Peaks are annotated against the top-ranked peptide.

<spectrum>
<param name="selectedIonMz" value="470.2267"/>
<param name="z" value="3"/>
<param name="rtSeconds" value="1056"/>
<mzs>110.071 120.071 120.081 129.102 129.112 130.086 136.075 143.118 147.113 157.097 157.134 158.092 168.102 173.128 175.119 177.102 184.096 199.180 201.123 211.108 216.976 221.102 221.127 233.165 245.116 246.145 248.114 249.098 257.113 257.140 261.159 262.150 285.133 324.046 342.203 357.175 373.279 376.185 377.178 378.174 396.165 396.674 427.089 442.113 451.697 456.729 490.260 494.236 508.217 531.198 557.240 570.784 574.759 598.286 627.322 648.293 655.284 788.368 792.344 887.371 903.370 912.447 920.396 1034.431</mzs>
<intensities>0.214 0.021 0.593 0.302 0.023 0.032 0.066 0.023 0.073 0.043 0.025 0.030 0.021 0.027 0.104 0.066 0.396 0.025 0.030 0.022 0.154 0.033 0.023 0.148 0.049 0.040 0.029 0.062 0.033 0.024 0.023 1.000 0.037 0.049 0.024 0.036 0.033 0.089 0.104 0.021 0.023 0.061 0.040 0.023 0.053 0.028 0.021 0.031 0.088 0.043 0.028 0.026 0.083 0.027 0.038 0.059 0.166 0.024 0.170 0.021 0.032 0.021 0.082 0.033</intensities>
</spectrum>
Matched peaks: imm. H = 110.071, imm. F = 120.081, imm. R = 129.112, y1-NH3 = 158.092, y1 = 175.119, a2 = 233.165, int. HF-CO = 257.140, b2 = 261.159, y2 = 262.150, int. HF = 285.133, int. K[Succinyl]Q = 357.175, int. FK[Succinyl] = 376.185, y3 = 377.178, y6++ = 396.674, y7-H2O++ = 451.697, int. K[Succinyl]QH = 494.236, y4 = 508.217, int. HFMD = 531.198, y8++ = 574.759, y9++ = 648.293, y5 = 655.284, y6 = 792.344, y7-NH3 = 903.370, y7 = 920.396
Call: IFK[Succinyl]QHFMDSR (confidence 99%)
Mods: succinylation on K3 | Chemical formula: C63H93N17O18S | Calculated mass: 1407.6605 Da | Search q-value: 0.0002 | Protein: Mitochondrial Rho GTPase 1 (Rhot1, Q8BG51) | Protein positions: 523-532 | Residues whose order the peaks leave open: none

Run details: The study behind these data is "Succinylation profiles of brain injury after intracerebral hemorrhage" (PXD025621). The sample under study is from Mus musculus. Sample conditions: strain: C57BL/6; material: brain tissue; treatment: sham (saline injection); time: 3 days after surgery; extract: succinyllysine-enriched peptides. Enzymatic digestion was performed using trypsin. Acquisition details: instrument Q Exactive HF, fragmentation HCD.